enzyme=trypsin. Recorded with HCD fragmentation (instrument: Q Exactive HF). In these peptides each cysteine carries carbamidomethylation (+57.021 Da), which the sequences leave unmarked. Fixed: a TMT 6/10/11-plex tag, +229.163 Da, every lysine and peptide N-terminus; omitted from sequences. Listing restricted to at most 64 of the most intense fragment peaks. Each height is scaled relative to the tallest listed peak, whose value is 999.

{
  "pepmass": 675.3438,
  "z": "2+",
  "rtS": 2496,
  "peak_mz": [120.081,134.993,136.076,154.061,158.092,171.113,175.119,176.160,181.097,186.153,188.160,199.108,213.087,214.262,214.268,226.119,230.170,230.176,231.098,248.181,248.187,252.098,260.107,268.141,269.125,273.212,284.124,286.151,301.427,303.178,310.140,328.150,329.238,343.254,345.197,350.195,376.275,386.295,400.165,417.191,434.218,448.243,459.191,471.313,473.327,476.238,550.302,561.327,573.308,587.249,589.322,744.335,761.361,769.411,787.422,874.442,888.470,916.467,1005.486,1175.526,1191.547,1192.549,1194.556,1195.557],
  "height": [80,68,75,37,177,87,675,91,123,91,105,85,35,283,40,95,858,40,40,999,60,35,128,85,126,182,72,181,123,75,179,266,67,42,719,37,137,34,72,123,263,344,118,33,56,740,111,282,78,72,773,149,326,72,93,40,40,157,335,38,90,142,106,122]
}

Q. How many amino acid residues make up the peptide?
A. A total of 9 residues.

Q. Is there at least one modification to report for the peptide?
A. No modification to report.

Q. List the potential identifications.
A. DMIPTEMQR (99%)

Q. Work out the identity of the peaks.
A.
- intact tag, 230.17
- b3+, 589.32
- b2+, 476.24
- b1+, 345.20
- y1+, 175.12
- a2+, 448.24
- y8+, 1005.49
- y6+, 761.36
- a3+, 561.33
- internal PTE, 328.15
- y3+, 434.22
- y2-NH3+, 286.15
- internal PTE-H2O, 310.14
- y1-NH3+, 158.09
- b6+, 916.47
- y6-NH3+, 744.34
- internal MQ, 260.11
- y3-NH3+, 417.19
- internal PT-H2O, 181.10
- internal PTEM, 459.19
- b5+, 787.42
- internal PT-CO, 171.11
- internal PT, 199.11
- y2+, 303.18
- internal PTEMQ, 587.25
- b5-H2O+, 769.41
- internal TE, 231.10
- y7+, 874.44
- a6+, 888.47
- internal TE-H2O, 213.09